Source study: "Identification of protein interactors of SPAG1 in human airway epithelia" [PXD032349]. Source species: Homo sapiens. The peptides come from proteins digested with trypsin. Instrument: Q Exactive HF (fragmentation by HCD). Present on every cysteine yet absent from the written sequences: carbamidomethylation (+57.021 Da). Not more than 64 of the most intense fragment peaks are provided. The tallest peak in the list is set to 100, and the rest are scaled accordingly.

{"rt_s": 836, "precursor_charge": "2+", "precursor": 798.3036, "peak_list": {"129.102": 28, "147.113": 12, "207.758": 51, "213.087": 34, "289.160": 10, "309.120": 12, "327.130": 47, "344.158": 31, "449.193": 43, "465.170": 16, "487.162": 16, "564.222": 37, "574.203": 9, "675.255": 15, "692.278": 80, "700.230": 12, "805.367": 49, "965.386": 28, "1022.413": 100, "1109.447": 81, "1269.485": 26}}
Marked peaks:
289.160: y2+
449.193: y3+
564.222: y4+
692.278: y5+
805.367: y6+
965.386: y7+
1022.413: y8+
1109.447: y9+
1269.485: y10+
213.087: b2+
327.130: b3+
487.162: b4+
574.203: b5+
675.255: y5-NH3+
309.120: b3-H2O+
Likeliest peptide: [Delta:H(2)C(2)]-EGNCSGCIQDCNR, 0.90
Intensity explained: 80%; Protein match: Sperm-associated antigen 1 (SPAG1, Q07617); Residues: 500-512; Measured neutral mass: 1594.593 Da